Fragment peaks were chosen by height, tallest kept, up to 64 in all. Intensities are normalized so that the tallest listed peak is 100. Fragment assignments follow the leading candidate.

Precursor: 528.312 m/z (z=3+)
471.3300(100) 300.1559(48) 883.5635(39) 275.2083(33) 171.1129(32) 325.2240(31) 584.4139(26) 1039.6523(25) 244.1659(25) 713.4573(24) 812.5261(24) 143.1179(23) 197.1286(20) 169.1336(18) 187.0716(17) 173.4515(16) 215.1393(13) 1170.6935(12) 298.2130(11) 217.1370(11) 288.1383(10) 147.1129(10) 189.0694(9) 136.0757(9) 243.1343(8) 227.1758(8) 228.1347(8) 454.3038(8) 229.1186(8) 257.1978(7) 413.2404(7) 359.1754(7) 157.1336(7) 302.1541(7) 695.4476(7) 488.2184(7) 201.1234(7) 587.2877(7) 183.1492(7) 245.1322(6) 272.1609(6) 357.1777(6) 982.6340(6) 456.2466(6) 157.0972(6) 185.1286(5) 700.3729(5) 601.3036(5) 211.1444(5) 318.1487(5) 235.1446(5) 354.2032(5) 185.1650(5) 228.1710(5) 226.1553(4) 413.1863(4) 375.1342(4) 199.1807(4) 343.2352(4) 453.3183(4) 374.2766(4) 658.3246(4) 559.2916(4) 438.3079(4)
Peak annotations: 147.1129 [y1]; 275.2083 [y2]; 374.2766 [y3]; 471.3300 [y4]; 584.4139 [y5]; 713.4573 [y6]; 812.5261 [y7]; 883.5635 [y8]; 982.6340 [y9]; 1039.6523 [y10]; 1170.6935 [y11]; 171.1129 [b2]; 300.1559 [b3]; 413.2404 [b4]; 601.3036 [b6]; 700.3729 [b7]; 257.1978 [y2-H2O]; 453.3183 [y4-H2O]; 454.3038 [y4-NH3]; 695.4476 [y6-H2O]; 143.1179 [a2]; 272.1609 [a3]; 157.0972 [internal GV]; 169.1336 [internal PV-CO]; 183.1492 [internal IP-CO]; 187.0716 [internal GE]; 189.0694 [internal MG]; 197.1286 [internal PV]; 201.1234 [internal VE-CO]; 211.1444 [internal IP]; 215.1393 [internal EI-CO]; 217.1370 [internal IM-CO]; 228.1347 [internal GVA]; 228.1710 [internal VK]; 229.1186 [internal VE]; 243.1343 [internal EI]; 245.1322 [internal IM]; 288.1383 [internal MGV]; 302.1541 [internal IMG]; 325.2240 [internal PVK]; 359.1754 [internal MGVA]; 438.3079 [internal IPVK]
Match: IGEIMGVAVEIPVKK (99%)
Modifications: none | Molecular formula: C72H127N17O20S | Explained intensity: 81% | Bonds covered: 13 of 14 | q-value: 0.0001 | From protein: Ion-translocating oxidoreductase complex subunit B (rnfB, D5RF75) | Location: 85-99 | Organism: Fusobacterium nucleatum | Precursor neutral mass: 1581.914 Da

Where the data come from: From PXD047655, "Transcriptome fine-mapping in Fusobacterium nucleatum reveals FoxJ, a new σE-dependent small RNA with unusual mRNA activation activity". The sample is from Fusobacterium nucleatum subsp. nucleatum ATCC 23726. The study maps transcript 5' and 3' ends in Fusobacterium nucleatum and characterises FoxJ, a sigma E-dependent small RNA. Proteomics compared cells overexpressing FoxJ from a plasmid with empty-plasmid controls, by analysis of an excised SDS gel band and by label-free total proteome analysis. Sample conditions: strain: ATCC 23726; material: cells; genome: NZ_CP028109.1. Protease used: trypsin. The mass spectrometer used was Orbitrap Fusion, with HCD as the fragmentation method.